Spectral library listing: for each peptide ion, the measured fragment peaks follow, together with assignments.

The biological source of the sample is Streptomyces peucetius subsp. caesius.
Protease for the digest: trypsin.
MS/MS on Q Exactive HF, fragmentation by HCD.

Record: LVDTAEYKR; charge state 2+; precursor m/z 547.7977
84.045(48) immonium E-H2O
84.081(142) immonium K-NH3
86.097(766) immonium L/I
98.045(30)
101.071(61)
110.072(117)
112.088(35) immonium R-NH3
116.071(30)
120.081(71)
129.103(247)
130.086(46)
136.076(48) immonium Y
141.103(38)
143.117(65)
147.113(68)
148.076(35)
158.092(56) y1-NH3
159.113(38)
169.097(38)
171.113(35)
173.092(35) internal TA
173.129(42)
175.119(368) y1
185.165(999) a2
187.107(42) internal VD-CO
189.087(31) internal DT-CO
193.098(178)
201.086(40) internal AE
213.160(204) b2
215.103(30) internal VD
217.081(52) internal DT
245.125(31)
262.151(412)
264.134(54)
270.108(48) internal DTA-H2O
274.188(315)
288.119(53) internal DTA
306.179(33)
328.188(83) b3
333.681(33) y5++
347.228(52)
384.206(85) y6++
432.715(43) y7-H2O++
441.717(98) y7++
466.278(101) y3
482.244(30) y8-H2O++
491.252(58) y8++
498.265(44)
530.261(40)
568.319(34)
580.318(51)
595.320(151) y4
615.841(71)
666.359(174) y5
667.354(55)
702.334(33)
767.407(220) y6
803.432(55)
864.416(54) y7-H2O
865.403(55) y7-NH3
882.434(684) y7
884.430(46)
981.495(63) y8
982.478(30)
Est. probability: 99%